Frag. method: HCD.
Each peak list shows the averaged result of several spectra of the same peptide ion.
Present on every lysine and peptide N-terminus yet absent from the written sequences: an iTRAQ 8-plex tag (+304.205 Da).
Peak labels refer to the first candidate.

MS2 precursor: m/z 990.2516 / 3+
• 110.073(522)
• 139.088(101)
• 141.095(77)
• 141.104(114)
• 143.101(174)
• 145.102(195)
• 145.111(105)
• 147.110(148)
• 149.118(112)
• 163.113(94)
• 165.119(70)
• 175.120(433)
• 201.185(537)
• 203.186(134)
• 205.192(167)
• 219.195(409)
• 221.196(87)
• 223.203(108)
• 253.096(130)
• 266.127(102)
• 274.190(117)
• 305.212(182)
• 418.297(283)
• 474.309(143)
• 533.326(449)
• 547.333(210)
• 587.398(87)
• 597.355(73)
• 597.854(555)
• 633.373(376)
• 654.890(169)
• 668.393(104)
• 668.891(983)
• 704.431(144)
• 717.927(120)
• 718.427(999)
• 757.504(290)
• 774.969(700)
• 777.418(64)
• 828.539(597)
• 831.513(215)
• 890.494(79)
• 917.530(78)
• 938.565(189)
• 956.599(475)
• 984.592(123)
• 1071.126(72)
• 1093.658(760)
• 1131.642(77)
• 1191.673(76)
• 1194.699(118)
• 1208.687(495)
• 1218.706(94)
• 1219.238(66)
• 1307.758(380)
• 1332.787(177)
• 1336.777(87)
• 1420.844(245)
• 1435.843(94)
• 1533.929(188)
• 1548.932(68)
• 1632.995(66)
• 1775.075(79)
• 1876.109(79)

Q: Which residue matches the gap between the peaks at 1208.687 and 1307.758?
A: The gap amounts to 99.071; the matching residue is valine (V) at residue mass 99.068.

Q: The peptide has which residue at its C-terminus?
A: Arginine (R)

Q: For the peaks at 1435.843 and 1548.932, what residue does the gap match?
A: Difference 113.089, in line with leucine or isoleucine (L/I) (residue mass 113.084).

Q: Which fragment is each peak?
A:
ion	m/z
immonium H	110.073
y1	175.120
internal-DH	253.096
internal-HQ	266.127
y2	274.190
tag ion	305.212
b1	418.297
y4	474.309
b2	533.326
y10^2	547.333
y5	587.398
b5^2	597.854
b6^2	633.373
b7^2	668.891
b8^2	718.427
y7	757.504
b9^2	774.969
internal-DKND	777.418
y8	828.539
b10^2	831.513
b12^2	938.565
y9	956.599
p-17^3	984.592
b14^2	1071.126
y10	1093.658
b5	1194.699
y11	1208.687
y12	1307.758
b7	1336.777
y13	1420.844
b8	1435.843
y14	1533.929
b9	1548.932
y15	1632.995
y17	1775.075
b12	1876.109

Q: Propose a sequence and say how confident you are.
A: LDKNDAAVLLVDHQAGLLSLVR (99%)